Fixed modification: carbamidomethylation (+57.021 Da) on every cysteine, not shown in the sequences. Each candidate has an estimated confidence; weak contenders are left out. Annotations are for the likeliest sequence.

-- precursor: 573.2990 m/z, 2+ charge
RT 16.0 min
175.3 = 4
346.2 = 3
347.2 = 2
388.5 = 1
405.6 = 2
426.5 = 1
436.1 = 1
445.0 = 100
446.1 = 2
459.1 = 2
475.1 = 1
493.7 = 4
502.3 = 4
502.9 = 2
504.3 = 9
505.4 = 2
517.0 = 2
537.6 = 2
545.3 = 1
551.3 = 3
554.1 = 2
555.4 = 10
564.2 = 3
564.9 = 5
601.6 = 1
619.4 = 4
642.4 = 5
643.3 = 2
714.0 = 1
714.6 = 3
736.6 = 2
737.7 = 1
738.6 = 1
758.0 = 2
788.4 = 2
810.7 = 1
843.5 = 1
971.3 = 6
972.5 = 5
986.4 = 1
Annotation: 175.3 (y1) | 504.3 (y4) | 619.4 (y5) | 445.0 (y7++) | 502.3 (y8++) | 642.4 (b6) | 505.4 (y4 isotope) | 643.3 (b6 isotope)
Possible identities:
1) AADIRDVTER	secure, 99%
PTMs: none | Calculated mass: 1144.5836 Da | Mass error: -0.2 ppm | Matched intensity: 62% | Taxon: Trichococcus patagoniensis

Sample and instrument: The material is from Trichococcus patagoniensis. Sample conditions: strain: DSM 18806T; material: cells; treatment: growth at 30 °C; extract: French press lysate, in-gel tryptic digest; fraction: gel slice a. Proteins were cut into peptides with trypsin. The mass spectrometer used was LTQ Orbitrap, with CID as the fragmentation method. MS2 resolution: low (0.5 m/z tolerance).